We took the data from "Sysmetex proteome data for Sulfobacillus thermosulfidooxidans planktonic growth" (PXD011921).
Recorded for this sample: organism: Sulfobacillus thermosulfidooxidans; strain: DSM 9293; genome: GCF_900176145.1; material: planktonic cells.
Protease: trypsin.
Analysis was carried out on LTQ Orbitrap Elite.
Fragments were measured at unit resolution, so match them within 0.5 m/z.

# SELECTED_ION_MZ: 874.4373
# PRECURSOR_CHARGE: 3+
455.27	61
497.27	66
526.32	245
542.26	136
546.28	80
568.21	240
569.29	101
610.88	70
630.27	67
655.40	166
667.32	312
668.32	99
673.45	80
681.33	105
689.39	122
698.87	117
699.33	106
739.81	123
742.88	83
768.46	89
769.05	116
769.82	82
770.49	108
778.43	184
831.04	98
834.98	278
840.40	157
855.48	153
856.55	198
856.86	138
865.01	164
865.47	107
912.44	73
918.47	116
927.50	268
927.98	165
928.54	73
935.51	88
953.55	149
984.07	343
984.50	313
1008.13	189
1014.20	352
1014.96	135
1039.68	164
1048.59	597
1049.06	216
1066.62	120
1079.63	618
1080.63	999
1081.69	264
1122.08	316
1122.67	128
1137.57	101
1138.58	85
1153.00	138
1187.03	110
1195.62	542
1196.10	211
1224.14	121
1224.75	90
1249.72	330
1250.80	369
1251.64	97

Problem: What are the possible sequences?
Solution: HGEASAQPLYTTLDALNALEFFGR (prob. 0.99)

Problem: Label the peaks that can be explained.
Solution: {"1048.59": "b20²⁺", "1195.62": "b22²⁺", "984.07": "b19²⁺", "1122.08": "b21²⁺", "834.98": "b16²⁺", "927.50": "b18²⁺", "526.32": "y4", "778.43": "b8 or b15²⁺", "655.40": "y5", "1039.68": "b20-H2O²⁺", "953.55": "y8", "1224.14": "b23²⁺", "1066.62": "y9", "681.33": "b7", "1137.57": "y10", "768.46": "y6", "935.51": "y8-H2O", "1138.58": "y10 13C", "742.88": "b14²⁺"}

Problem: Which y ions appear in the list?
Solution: y4, y5, y6, y8, y9 and y10.

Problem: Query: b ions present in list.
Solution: b7, b14, b16, b18, b19, b20, b21, b22 and b23.

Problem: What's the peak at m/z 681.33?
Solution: m/z: 681.33 | Ion: b7 | Description: the first 7 residues (HGEASAQ), charge 1+

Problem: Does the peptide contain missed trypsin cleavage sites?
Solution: Zero.